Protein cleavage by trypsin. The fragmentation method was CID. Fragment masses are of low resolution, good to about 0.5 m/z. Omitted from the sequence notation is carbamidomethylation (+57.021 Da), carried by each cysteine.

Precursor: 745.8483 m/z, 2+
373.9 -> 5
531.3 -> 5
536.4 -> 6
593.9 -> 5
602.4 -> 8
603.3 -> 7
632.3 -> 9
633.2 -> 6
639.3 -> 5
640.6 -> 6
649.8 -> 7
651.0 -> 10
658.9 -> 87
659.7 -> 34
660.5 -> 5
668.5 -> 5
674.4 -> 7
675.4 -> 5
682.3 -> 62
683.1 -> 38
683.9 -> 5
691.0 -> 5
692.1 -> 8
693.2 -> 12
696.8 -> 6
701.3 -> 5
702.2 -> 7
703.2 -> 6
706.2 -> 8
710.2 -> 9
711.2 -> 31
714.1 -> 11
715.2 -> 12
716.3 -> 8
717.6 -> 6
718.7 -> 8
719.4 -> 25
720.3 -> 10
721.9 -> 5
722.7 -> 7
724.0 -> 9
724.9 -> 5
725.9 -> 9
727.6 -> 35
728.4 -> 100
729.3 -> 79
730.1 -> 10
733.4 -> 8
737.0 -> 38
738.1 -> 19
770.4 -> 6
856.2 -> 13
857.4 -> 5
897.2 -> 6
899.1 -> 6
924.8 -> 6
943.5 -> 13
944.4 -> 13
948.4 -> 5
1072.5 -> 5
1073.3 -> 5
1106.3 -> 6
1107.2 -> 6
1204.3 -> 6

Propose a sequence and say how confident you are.
SSPFESHSTENLR
ID confidence: 99%

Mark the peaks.
y4: 531.3
b11++: 602.4
y5: 632.3
y11++ or b12++: 658.9
y6-H2O: 701.3
y6: 719.4
y6 iso1: 720.3
parent-H2O++: 737.0
y7: 856.2
y7 iso1: 857.4
y8: 943.5
y9: 1072.5

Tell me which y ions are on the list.
y4, y5, y6, y7, y8 and y9.

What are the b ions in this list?
b11.